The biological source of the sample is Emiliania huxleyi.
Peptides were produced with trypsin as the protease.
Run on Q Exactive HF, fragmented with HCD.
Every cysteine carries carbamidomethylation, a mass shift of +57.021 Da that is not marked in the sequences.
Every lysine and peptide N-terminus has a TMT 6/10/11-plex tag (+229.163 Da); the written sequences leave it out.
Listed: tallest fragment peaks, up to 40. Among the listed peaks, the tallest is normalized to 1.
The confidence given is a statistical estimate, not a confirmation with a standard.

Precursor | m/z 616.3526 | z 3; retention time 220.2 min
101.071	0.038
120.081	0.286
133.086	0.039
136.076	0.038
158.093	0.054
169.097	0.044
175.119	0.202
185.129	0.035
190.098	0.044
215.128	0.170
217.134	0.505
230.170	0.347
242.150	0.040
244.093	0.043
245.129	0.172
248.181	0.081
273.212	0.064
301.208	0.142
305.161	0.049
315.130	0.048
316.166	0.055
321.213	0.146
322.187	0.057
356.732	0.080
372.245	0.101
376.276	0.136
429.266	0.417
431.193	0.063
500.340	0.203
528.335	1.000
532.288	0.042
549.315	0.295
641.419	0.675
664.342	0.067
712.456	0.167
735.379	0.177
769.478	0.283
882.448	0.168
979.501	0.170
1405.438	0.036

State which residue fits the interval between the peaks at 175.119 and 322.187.
They sit 147.068 apart, and that matches phenylalanine (F) (residue mass 147.068).

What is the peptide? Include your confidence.
AAGVLAGVPFADQVFR
Posterior probability: 0.99

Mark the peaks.
101.071	immonium Q
120.081	immonium F
158.093	y1-NH3
175.119	y1
185.129	internal-LA
217.134	internal-PF-CO
230.170	intact tag
242.150	internal-LAG
244.093	internal-DQ
245.129	internal-PF
273.212	a1
301.208	b1
305.161	y2-NH3
315.130	internal-ADQ
316.166	internal-PFA
322.187	y2
372.245	b2
429.266	b3
431.193	internal-PFAD
500.340	a4
528.335	b4
532.288	y4-NH3
549.315	y4
641.419	b5
664.342	y5
712.456	b6
735.379	y6
769.478	b7
882.448	y7
979.501	y8